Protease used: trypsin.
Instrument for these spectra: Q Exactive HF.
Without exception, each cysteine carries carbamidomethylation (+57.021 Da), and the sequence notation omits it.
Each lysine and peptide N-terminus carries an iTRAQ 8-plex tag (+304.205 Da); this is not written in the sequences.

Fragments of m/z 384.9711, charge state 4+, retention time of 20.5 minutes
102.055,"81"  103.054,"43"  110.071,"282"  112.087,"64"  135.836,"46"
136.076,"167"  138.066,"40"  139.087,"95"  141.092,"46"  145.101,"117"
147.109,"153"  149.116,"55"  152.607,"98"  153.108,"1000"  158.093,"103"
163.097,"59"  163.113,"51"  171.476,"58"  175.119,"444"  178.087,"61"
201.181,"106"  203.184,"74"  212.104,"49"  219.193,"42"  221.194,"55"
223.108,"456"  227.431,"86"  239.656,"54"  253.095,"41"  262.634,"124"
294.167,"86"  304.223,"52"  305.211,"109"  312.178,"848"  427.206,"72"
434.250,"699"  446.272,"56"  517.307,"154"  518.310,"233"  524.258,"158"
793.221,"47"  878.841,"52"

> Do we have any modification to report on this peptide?
None.

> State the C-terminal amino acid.
R = arginine.

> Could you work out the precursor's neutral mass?
1535.855 Da, found by subtracting 1.00728 from the m/z and multiplying the difference by 4.

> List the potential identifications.
EFKPDHR (firm)

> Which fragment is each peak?
102.055  imm E
110.071  imm H
112.087  imm R-NH3
158.093  y1-NH3
175.119  y1
253.095  int(DH)
262.634  y4++
294.167  y2-H2O
305.211  tag ion
312.178  y2
427.206  y3
434.250  b1
524.258  y4

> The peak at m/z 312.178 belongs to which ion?
Ion: y2. m/z: 312.178. Corresponds to the last 2 residues (HR), charge 1+.

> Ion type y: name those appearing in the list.
y1, y2, y3 and y4.

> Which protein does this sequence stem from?
receptor protein-tyrosine kinase (A0A8C2SD92), residues 48 to 54; it is shared, with other genes numbering 5.